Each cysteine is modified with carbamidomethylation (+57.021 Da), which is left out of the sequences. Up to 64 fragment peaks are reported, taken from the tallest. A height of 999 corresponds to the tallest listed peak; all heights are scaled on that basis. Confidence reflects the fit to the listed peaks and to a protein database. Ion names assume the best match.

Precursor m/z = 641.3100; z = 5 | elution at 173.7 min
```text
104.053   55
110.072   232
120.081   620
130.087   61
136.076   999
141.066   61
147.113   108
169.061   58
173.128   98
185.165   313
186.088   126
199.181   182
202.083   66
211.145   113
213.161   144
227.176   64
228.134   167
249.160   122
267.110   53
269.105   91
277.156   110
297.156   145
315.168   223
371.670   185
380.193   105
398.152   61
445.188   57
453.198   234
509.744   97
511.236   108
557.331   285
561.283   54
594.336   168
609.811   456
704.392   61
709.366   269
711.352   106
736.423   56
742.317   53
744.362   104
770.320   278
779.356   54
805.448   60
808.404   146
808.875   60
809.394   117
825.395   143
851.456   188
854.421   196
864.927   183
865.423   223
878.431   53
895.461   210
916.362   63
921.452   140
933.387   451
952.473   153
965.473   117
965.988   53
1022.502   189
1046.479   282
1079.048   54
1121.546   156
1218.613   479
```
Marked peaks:
* 136.076 = imm. Y
* 120.081 = imm. F
* 1218.613 = y10
* 609.811 = y10²⁺
* 933.387 = b8
* 1046.479 = b9
* 770.320 = b7
* 709.366 = y5
* 110.072 = imm. H
* 865.423 = y14²⁺ 13C
* 895.461 = y7
* 1022.502 = y17²⁺
* 864.927 = y14²⁺
* 199.181 = int(LL-CO)
* 594.336 = y4
* 1121.546 = y9
* 921.452 = y15²⁺
* 186.088 = b2
* 249.160 = int(YL-CO)
* 277.156 = int(YL)
* 147.113 = y1
* 511.236 = int(IEHM)
* 380.193 = int(IEH)
* 269.105 = int(HM)
* 227.176 = int(LL)
* 916.362 = b8-NH3
* 130.087 = y1-NH3
* 398.152 = int(EHM)
* 169.061 = b2-NH3
* 104.053 = imm. M
* 1079.048 = y18²⁺
* 561.283 = y9²⁺
* 878.431 = y7-NH3
* 267.110 = int(EH)
Best hit: ANDHQGFYLLN[+0.9840]SIIEHMPPESVDQYRK - 0.99
Mods: deamidation on N11
Chemical formula: C142H212N38O45S
Monoisotopic mass: 3201.5189 Da
Precursor error: -1.7 ppm
Intensity explained: 64%
Species: Homo sapiens
Observed mass: 3201.514 Da

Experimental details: The sample was taken from Homo sapiens. Experimental condition: material: cell line. Proteolysis was carried out with trypsin. Fragmentation used: HCD.